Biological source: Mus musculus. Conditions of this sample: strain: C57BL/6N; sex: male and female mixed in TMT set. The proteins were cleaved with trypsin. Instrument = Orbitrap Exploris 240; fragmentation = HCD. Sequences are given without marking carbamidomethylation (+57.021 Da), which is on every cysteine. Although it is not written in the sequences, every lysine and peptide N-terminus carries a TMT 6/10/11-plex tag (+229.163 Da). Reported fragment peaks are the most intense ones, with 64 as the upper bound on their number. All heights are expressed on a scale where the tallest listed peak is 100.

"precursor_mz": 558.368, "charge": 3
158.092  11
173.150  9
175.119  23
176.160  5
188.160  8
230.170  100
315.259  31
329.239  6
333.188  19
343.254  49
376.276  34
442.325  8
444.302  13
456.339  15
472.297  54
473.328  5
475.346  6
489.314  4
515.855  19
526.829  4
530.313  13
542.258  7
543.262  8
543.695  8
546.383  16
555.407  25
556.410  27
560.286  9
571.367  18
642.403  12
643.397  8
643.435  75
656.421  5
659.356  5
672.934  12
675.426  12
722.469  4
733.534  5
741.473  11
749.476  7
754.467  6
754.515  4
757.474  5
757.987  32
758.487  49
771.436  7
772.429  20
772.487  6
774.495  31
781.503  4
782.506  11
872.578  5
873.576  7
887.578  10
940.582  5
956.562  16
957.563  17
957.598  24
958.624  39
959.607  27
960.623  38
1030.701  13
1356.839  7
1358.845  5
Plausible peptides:
1) VSNLPTVKK | probable, 90%
PTMs: only the fixed ones
Calculated mass: 1672.0856 Da
Matched intensity: 19%
Cleavages seen: 5 of 8
From protein: Glutathione S-transferase A3 (Gsta3, P30115)
Residues: 188-196
Order not fixed by the main ion series: S2-N3, P5-V7
Peak annotations:
230.170,tag ion
329.239,b1
376.276,y1
515.855,y5²⁺
530.313,b3
643.397,b4
672.934,y8²⁺
733.534,y2
1030.701,y5